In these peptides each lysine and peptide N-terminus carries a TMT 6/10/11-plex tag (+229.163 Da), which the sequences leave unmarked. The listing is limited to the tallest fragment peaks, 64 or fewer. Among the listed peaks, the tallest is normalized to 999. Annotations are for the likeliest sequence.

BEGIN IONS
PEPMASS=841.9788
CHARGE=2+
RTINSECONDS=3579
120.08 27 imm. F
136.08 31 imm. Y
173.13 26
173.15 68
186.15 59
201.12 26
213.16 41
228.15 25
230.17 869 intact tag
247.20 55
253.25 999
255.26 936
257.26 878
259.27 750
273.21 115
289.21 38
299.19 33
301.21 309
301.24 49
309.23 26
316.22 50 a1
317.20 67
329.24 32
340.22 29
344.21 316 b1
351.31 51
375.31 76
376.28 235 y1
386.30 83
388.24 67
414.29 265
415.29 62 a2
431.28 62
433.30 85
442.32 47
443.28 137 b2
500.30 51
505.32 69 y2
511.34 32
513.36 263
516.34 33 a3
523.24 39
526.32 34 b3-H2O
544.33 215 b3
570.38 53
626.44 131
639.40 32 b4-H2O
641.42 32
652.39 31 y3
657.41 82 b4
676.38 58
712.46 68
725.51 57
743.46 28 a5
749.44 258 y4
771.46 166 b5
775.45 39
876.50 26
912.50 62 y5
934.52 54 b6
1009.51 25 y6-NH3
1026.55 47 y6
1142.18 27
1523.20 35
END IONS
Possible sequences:
1. NVTINYPFEK	high, 99%
PTMs: only the fixed ones | Monoisotopic mass: 1681.9445 Da | Precursor error: -0.9 ppm | Intensity explained: 32% | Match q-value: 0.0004 | Source protein: 4Fe-4S ferredoxin-type domain-containing protein (KIW84_046175, A0A9D5AST5) | Residues: 91-100 | Taxon: Pisum sativum

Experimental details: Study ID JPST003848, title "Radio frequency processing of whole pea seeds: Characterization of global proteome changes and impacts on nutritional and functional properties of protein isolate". Species of origin: Lathyrus oleraceus subsp. oleraceus. Recorded for this sample: material: seed protein isolate. The protease used was trypsin. Acquisition was done on Q Exactive.